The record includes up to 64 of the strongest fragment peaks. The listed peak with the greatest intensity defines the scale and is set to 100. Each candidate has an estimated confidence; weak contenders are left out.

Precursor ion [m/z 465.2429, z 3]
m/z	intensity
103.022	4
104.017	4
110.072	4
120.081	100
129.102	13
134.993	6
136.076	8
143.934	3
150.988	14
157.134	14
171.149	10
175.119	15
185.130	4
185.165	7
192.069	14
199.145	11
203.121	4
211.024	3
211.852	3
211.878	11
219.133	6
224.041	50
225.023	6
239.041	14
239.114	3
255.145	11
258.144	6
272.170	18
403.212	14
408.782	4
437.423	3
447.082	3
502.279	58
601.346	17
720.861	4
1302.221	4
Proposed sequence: KEAESTFVVMPR (99%)
Monoisotopic mass: 1392.7071 Da
Precursor mass error: -0.2 ppm
Share of listed intensity explained: 55%
Backbone bonds with an ion: 6 of 11
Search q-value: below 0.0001
Protein: Probable ATP-dependent helicase YpvA (ypvA, P50831)
Location: 394-405
Organism: Bacillus subtilis
Observed mass: 1392.707 Da
Order not shown by the fragments: K1-E2, A3-F7
Fragment ions:
175.119	y1
272.170	y2
403.212	y3
502.279	y4
601.346	y5
258.144	b2
255.145	y2-NH3
171.149	internal VV-CO
199.145	internal VV
120.081	immonium F

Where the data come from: Organism: Bacillus subtilis subsp. subtilis str. 168. Sample conditions: strain: 168. Digestion enzyme: trypsin. Analysis was carried out on Q Exactive.